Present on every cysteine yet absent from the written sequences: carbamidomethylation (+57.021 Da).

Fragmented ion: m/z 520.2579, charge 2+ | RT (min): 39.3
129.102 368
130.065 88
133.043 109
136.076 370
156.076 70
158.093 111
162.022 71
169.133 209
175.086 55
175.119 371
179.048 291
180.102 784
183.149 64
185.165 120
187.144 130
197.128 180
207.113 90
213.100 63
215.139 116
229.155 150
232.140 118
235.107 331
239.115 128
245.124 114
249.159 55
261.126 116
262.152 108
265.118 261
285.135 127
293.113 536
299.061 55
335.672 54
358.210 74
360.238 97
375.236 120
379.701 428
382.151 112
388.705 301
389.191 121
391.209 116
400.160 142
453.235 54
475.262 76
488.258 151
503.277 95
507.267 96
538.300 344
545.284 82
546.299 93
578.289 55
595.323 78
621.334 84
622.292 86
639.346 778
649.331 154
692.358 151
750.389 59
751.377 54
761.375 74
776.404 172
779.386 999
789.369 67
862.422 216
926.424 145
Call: LM[Oxidation]SFRPIC (0.99)
PTMs: oxidation on M2
Chemical formula: C45H74N12O12S2
Mass error: +2.1 ppm
Share of listed intensity explained: 23%
Bonds covered: 6 of 7
From protein: Beta-crystallin A3 (CRYBA1, P05813)
Location: 110-117
Taxon: Homo sapiens
Precursor neutral mass: 1038.501 Da
Peptide ends: one end was not made by the enzyme
Identified fragments: imm. C(cam) = 133.043, y1 = 179.048, b2-CH4SO = 197.128, b2 = 261.126, y3 = 389.191, parent-CH4SO²⁺ = 488.258, y4 = 545.284, y5 = 692.358, y6-H2O = 761.375, y6 = 779.386, y7-CH4SO = 862.422, y7 = 926.424

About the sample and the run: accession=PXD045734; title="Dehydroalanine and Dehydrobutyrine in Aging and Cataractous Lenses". Organism of origin: Homo sapiens. The sample: material: lens fiber cells; extract: urea-insoluble fraction; lens region: outer nucleus. Digest: trypsin. The mass spectrometer used was Q Exactive, with HCD as the fragmentation method.